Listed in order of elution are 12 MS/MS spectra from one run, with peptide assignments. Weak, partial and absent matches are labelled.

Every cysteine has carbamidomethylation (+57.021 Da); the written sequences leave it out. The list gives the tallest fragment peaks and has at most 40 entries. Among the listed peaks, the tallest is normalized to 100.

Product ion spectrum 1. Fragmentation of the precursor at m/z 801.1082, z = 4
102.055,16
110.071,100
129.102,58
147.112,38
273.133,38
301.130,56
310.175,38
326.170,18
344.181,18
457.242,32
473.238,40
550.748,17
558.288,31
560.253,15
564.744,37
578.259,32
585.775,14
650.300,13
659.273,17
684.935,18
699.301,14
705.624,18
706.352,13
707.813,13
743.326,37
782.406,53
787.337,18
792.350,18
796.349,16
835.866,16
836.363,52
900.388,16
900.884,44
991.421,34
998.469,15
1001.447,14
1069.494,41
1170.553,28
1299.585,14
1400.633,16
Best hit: HYDSGVQFGHAGASANAESETAEYKNNAM(ox)K as its M+1 isotope
Conf.: 0.90
Interpreted peaks: 102.055 imm(E); 110.071 imm(H); 129.102 y1-H2O+; 147.112 y1+; 273.133 a2+; 301.130 b2+; 564.744 b10++; 659.273 b6+; 699.301 b14-NH3++; 707.813 b14++; 743.326 b15++; 787.337 b7+; 792.350 y14-H2O++; 796.349 parent-H2O++++; 835.866 b17++; 836.363 b17++ 13C; 900.388 b18++; 900.884 b18++ 13C; 991.421 b9+; 1001.447 y19++

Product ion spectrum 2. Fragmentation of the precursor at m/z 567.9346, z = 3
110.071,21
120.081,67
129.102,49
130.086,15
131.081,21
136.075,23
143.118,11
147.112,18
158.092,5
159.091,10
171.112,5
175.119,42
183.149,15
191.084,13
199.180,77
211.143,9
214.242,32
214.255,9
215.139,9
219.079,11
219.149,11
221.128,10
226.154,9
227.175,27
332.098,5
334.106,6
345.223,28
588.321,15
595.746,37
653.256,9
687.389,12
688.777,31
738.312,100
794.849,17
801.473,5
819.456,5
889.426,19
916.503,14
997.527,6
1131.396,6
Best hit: LIVADFGAESCGDAVR + a sodium ion in place of a proton (+21.982 Da) (site open)
Conf.: 0.40
Close rivals: other, 0.60
Interpreted peaks: 120.081 imm(F); 143.118 internal VA-CO; 158.092 y1-NH3+; 171.112 internal VA; 175.119 y1+; 199.180 a2+; 227.175 b2+; 345.223 y3+; 595.746 y11++; 653.256 y12++; 688.777 y13++; 738.312 y14++; 794.849 y15++

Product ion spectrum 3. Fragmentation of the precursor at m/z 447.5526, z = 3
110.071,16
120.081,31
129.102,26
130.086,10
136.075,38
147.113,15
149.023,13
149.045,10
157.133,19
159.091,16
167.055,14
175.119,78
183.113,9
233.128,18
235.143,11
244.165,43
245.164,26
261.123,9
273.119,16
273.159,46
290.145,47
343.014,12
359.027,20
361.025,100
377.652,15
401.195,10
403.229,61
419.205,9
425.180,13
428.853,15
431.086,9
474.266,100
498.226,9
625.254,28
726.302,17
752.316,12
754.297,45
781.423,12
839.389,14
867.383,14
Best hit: SGPYVPEIAIDR plus an aluminium ion in place of three protons (+23.958 Da), site not determined
Conf.: 0.90
Interpreted peaks: 136.075 imm(Y); 175.119 y1+; 273.119 y2-NH3+; 290.145 y2+; 403.229 y3+; 419.205 y7++; 474.266 y4+; 726.302 a7+; 754.297 b7+; 839.389 a8+; 867.383 b8+

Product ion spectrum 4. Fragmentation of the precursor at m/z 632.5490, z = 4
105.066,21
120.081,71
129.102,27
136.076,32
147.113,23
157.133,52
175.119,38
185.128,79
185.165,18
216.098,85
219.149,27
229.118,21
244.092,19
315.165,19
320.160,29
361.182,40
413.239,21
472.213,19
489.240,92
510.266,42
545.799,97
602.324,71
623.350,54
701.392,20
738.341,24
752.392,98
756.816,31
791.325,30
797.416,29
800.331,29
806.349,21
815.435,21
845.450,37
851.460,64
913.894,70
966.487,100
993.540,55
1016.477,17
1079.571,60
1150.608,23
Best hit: SQVFSTAEDNQPAVSINVLQGER, carrying a calcium ion in place of two protons (+37.947 Da) at an undetermined site
Conf.: 0.40
Close rivals: other, 0.60
Interpreted peaks: 120.081 imm(F); 175.119 y1+; 216.098 b2+; 315.165 b3+; 361.182 y3+; 472.213 y4-NH3+; 489.240 y4+; 602.324 y5+; 701.392 y6+; 815.435 y7+

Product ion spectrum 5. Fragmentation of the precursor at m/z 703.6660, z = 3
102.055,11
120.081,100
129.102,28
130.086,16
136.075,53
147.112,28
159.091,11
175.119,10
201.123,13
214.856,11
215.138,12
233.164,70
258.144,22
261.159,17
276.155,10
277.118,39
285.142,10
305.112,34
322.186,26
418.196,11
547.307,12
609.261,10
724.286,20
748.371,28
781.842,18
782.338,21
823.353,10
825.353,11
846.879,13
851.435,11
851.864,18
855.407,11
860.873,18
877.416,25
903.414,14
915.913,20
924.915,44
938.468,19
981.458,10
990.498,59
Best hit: FLGNSFVASGGTASLDSAIEK and a calcium ion in place of two protons (+37.947 Da), position not fixed by the fragments
Conf.: 0.40
Close rivals: other, 0.60
Interpreted peaks: 102.055 imm(E); 120.081 imm(F); 129.102 y1-H2O+; 130.086 y1-NH3+; 147.112 y1+; 201.123 internal SL; 233.164 a2+; 258.144 y2-H2O+; 261.159 b2+; 276.155 y2+; 547.307 y5+; 748.371 b7-NH3+; 915.913 y19-H2O++; 924.915 y19++; 981.458 y20++

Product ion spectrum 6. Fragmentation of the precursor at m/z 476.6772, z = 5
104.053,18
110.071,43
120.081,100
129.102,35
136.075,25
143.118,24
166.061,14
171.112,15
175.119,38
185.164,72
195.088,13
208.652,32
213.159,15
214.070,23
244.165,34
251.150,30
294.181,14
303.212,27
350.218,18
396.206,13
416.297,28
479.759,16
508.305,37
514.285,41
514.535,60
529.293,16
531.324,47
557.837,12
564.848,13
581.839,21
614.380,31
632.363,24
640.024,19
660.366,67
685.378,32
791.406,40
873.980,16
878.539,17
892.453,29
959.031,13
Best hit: no reliable match

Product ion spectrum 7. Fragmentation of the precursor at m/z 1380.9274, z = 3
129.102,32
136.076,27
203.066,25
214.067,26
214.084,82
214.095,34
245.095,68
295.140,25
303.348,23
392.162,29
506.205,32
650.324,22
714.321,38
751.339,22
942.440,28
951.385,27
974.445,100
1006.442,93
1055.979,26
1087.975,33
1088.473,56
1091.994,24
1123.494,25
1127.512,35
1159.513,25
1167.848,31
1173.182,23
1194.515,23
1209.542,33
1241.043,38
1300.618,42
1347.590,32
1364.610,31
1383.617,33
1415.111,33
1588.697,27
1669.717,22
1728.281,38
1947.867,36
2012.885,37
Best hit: GVDSSNPM(ox)FNTFANYYAAYPYYSHGMWFITQM(diox)YR
Conf.: 0.20
Close rivals: GVDSSNPM(ox)FNTFANYYAAYPYYSHGMW(diox)FITQMYR, 0.15; GVDSSNPM(ox)FNTFANYYAAYPYYSHGM(diox)WFITQMYR, 0.05; other, 0.60
The site of the modification is ambiguous.
Interpreted peaks, assuming the first: 129.102 a2+; 136.076 imm(Y); 392.162 internal PM(ox)F; 506.205 internal NPM(ox)F; 751.339 y11++; 951.385 b9+; 1006.442 y15++; 1087.975 y16++; 1088.473 y16++ 13C; 1123.494 y17++; 1159.513 y8-NH3+; 1347.590 y10-NH3+; 1364.610 y10+; 1588.697 y12+

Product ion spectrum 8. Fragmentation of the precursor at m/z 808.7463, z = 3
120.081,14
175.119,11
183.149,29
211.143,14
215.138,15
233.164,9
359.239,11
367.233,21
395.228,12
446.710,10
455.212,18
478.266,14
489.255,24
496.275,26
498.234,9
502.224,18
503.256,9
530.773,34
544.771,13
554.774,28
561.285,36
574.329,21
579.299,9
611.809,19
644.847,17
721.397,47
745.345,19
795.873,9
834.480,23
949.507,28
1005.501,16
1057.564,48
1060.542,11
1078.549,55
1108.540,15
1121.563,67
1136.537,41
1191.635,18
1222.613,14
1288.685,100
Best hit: not identified

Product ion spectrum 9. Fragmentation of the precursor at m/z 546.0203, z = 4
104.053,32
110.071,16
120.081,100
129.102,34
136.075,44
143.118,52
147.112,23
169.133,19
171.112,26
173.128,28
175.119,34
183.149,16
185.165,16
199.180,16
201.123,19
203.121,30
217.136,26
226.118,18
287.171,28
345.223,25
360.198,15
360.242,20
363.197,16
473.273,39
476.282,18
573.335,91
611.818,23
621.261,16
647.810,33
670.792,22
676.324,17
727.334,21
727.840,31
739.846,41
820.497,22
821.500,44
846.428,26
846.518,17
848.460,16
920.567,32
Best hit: MVDGVLLLVDAQEGVMPQTK and a calcium ion in place of two protons (+37.947 Da), position not fixed by the fragments
Conf.: 0.40
Close rivals: other, 0.60
Interpreted peaks: 104.053 imm(M); 129.102 y1-H2O+; 147.112 y1+; 203.121 a2+; 473.273 y4+; 621.261 y11++; 670.792 y12++; 727.334 y13++; 727.840 y13++ 13C

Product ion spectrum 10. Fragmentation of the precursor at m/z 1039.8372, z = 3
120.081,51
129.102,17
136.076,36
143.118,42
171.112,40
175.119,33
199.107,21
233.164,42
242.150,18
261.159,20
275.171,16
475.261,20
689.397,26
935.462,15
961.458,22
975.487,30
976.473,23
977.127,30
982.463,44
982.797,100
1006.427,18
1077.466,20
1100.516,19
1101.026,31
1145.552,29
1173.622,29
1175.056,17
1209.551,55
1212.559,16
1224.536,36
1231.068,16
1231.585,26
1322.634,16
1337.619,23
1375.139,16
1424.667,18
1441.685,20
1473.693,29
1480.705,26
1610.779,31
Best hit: AVPTGTQNFMEAFIQGTISM(ox)GNDTIGKDR as its M+2 isotope
Conf.: 0.90
Interpreted peaks: 120.081 imm(F); 143.118 a2+; 171.112 b2+; 175.119 y1+; 475.261 y4+; 689.397 y6+; 975.487 y9+; 982.463 y27+++; 982.797 y27+++ 13C; 1100.516 y20++; 1101.026 y20++ 13C; 1145.552 y11-CH4SO+; 1209.551 y11+; 1231.068 y22++; 1322.634 y12+; 1424.667 y26++; 1480.705 y14+

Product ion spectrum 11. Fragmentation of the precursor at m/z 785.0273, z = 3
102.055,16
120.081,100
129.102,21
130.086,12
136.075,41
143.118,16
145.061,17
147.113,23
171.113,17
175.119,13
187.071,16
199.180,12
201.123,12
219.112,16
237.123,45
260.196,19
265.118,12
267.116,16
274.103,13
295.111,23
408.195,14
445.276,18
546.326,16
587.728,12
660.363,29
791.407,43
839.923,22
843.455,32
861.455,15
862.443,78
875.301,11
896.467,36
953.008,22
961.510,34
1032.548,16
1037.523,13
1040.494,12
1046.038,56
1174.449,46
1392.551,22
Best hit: SGESEDTFIADFAVAMNTGQIK, carrying a sodium ion in place of a proton (+21.982 Da) at an undetermined site
Conf.: 0.90
Interpreted peaks: 102.055 imm(E); 120.081 imm(F); 129.102 y1-H2O+; 130.086 y1-NH3+; 143.118 internal AV-CO; 145.061 b2+; 147.113 y1+; 171.113 internal AV; 187.071 internal GE; 219.112 internal FA; 260.196 y2+; 274.103 b3+; 445.276 y4+; 546.326 y5+; 660.363 y6+; 791.407 y7+; 862.443 y8+; 875.301 b8+; 961.510 y9+; 1032.548 y10+; 1040.494 y19++; 1174.449 b11+; 1392.551 b13+

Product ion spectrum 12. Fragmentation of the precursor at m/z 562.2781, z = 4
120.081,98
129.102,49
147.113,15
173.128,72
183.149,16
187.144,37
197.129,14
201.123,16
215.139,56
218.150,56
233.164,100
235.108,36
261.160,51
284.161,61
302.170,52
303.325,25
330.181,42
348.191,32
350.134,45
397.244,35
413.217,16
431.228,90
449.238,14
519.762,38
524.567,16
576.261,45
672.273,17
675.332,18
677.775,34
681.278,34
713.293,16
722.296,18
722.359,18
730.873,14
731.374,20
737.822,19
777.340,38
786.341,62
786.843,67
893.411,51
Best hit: IFSITLPLDLYEQVDQDAK plus a calcium ion in place of two protons (+37.947 Da), site not determined
Conf.: 0.90
Interpreted peaks: 120.081 imm(F); 129.102 y1-H2O+; 147.113 y1+; 187.144 internal IT-CO; 197.129 internal IT-H2O; 201.123 y2-NH3+; 215.139 internal IT; 218.150 y2+; 233.164 a2+; 235.108 internal FS; 261.160 b2+; 284.161 internal SIT-H2O; 302.170 internal SIT; 330.181 b3-H2O+; 348.191 b3+; 449.238 internal FSIT; 576.261 y5+; 672.273 y11-H2O++; 675.332 y6+; 681.278 y11++; 737.822 y12++; 777.340 y13-H2O++; 786.341 y13++; 786.843 y13++ 13C; 893.411 y15++

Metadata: Experimental condition: organism: microbial mat metagenome (Epsilon- and Gammaproteobacteria); material: filamentous microbial biofilm; setting: shallow-water marine gas vent, about 3 m depth; extract: total protein, Laemmli buffer and urea, in-gel trypsin digest; method: label-free nanoLC-MS/MS, C18, Q Exactive HF, data-dependent acquisition. Peptides were generated by digestion with trypsin.